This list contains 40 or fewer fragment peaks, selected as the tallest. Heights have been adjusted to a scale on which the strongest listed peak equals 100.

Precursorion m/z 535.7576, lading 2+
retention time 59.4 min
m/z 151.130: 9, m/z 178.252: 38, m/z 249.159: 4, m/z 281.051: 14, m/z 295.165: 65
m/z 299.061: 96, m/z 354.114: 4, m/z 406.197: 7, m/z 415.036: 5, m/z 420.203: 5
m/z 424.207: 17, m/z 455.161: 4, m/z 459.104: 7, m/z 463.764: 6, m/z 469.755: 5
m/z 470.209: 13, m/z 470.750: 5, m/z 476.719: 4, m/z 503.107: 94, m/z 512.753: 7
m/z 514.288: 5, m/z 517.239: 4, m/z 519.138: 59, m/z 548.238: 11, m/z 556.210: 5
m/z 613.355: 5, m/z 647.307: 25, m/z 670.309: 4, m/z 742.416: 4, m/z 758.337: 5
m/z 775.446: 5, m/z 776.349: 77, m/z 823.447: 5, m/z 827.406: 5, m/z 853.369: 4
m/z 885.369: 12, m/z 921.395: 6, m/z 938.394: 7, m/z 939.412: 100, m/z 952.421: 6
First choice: ALSEM[Oxidation]VEYI (99%)
Modified residues: oxidation on M5 | Calculated monoisotopic mass: 1069.5002 Da | Cleavages seen: 5 of 8 | Source protein: Serine/threonine-protein phosphatase 2A 56 kDa regulatory subunit gamma isoform (PPP2R5C, Q13362) | Protein positions: 72-80 | Organism: Homo sapiens | Measured neutral mass: 1069.501 Da | Residues whose order the peaks leave open: A1-E4
Peak identities:
- 295.165: y2
- 406.197: y3-18
- 424.207: y3
- 548.238: b5
- 647.307: b6
- 670.309: y5
- 758.337: b7-18
- 776.349: b7
- 921.395: b8-18
- 939.412: b8

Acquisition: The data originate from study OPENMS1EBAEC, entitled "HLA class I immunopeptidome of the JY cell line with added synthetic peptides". Sample origin: Homo sapiens. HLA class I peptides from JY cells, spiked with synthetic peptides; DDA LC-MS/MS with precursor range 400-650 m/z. Conditions of this sample: strain: JY cell line. The spectra come from peptides that were not subjected to protease digestion. MS2 fragmentation method: CID.